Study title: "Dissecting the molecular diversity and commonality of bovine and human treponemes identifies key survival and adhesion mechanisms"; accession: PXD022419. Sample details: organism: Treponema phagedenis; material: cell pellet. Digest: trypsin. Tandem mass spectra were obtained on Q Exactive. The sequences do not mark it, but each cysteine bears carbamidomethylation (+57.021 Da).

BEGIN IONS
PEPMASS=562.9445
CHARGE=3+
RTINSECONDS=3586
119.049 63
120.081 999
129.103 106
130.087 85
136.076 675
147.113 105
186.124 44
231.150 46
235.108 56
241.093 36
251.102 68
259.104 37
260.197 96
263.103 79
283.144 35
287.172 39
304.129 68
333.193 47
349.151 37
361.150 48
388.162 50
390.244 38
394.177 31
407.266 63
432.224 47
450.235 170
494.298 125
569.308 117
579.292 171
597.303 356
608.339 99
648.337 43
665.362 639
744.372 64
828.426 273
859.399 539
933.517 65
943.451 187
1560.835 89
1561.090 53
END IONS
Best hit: KGTYFFDYGNSFLK
P(correct): 0.99
Mods: none | Chemical formula: C82H111N17O22 | Precursor error: +1.6 ppm | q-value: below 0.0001 | From protein: Urocanate hydratase (hutU, A0A0B7GRK8) | Location: 396-409 | Precursor neutral mass: 1685.812 Da | Stretches of unproven order: K1-G2
Interpreted peaks: 120.081 is imm F, 129.103 is y1-H2O, 130.087 is y1-NH3, 136.076 is imm Y, 147.113 is y1, 186.124 is b2, 235.108 is internal SF, 241.093 is internal GNS-H2O, 259.104 is internal GNS, 260.197 is y2, 263.103 is internal FD, 287.172 is b3, 349.151 is internal NSF, 407.266 is y3, 432.224 is b4-H2O, 450.235 is b4, 494.298 is y4, 569.308 is a5, 579.292 is b5-H2O, 597.303 is b5, 608.339 is y5, 648.337 is y6-NH3, 665.362 is y6, 744.372 is b6, 828.426 is y7, 859.399 is b7, 943.451 is y8